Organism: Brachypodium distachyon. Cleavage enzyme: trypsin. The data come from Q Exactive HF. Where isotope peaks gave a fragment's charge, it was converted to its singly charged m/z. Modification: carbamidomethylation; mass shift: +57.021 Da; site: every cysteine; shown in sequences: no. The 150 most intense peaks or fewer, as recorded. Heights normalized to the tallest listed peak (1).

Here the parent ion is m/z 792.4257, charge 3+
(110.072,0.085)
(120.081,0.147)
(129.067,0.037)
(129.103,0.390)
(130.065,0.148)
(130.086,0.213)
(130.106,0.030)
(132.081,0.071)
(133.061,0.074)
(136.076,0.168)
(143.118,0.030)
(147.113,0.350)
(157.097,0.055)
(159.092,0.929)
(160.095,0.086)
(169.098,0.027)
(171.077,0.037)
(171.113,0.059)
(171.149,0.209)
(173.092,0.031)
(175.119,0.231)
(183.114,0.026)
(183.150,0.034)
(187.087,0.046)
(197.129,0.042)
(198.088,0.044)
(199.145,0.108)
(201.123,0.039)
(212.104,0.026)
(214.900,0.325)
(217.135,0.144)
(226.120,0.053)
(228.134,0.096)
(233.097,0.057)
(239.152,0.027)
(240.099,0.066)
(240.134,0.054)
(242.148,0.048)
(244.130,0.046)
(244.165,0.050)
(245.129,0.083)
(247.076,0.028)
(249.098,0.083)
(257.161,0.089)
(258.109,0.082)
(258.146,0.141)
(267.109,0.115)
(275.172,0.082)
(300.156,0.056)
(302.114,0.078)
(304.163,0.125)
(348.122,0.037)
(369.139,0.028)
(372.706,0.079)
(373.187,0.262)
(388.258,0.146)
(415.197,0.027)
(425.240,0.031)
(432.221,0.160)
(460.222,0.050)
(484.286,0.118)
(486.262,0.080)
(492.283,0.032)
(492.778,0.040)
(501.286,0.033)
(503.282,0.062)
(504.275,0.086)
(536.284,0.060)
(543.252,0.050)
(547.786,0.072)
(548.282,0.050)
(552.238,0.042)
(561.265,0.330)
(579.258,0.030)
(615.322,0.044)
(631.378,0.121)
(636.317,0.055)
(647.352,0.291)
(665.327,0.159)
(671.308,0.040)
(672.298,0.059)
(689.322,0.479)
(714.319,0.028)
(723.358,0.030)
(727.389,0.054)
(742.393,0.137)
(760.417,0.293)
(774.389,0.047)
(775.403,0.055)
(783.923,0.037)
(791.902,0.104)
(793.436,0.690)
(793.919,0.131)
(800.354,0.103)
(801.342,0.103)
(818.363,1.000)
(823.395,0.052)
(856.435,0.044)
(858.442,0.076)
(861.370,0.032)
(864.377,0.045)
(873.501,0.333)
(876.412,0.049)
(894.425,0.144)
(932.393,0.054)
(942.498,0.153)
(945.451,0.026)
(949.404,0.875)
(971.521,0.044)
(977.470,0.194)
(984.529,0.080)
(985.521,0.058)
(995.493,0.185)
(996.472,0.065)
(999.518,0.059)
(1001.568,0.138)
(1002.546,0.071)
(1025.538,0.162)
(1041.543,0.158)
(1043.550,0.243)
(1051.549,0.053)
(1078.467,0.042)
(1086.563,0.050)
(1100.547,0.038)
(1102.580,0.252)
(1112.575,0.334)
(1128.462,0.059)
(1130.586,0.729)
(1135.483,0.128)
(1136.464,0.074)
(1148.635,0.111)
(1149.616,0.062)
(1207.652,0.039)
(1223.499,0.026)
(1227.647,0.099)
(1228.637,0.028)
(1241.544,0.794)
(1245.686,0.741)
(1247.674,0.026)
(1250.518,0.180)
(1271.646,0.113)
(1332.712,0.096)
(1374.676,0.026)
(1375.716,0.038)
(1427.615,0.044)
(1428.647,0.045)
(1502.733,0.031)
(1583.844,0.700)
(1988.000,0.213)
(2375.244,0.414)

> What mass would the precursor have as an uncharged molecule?
2374.255 Da, which is the difference m/z − 1.00728 multiplied by 3.

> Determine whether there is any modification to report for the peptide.
None.

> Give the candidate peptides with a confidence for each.
VVERYPPTTSPFQIEKDIQK
Confidence: 99%

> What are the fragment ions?
120.08 [F immonium]; 129.10 [y1-H2O]; 130.09 [y1-NH3]; 130.11 [y1-H2O 13C]; 136.08 [Y immonium]; 147.11 [y1]; 171.15 [a2]; 199.15 [b2]; 257.16 [y2-H2O]; 258.15 [y2-NH3]; 275.17 [y2]; 300.16 [PTT internal]; 372.71 [b6++]; 373.19 [PFQ internal]; 388.26 [y3]; 460.22 [SPFQ internal]; 484.29 [b4]; 486.26 [y4-NH3]; 492.28 [y8-H2O++]; 492.78 [y8-NH3++]; 501.29 [y8++]; 503.28 [y4]; 548.28 [VERY internal]; 631.38 [y5]; 647.35 [b5]; 727.39 [b6-NH3]; 760.42 [y6]; 856.44 [y15-NH3++]; 873.50 [y7]; 942.50 [b8]; 984.53 [y8-NH3]; 985.52 [b17-H2O++]; 1001.57 [y8]; 1025.54 [b9-H2O]; 1043.55 [b9]; 1112.58 [b10-H2O]; 1130.59 [b10]; 1148.64 [y9]; 1227.65 [b11]; 1245.69 [y10]; 1332.71 [y11]; 1988.00 [b17]

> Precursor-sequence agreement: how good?
The deviation from the calculated m/z of 792.4250 is +0.8 ppm.

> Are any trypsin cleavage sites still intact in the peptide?
2: after R4 and K16.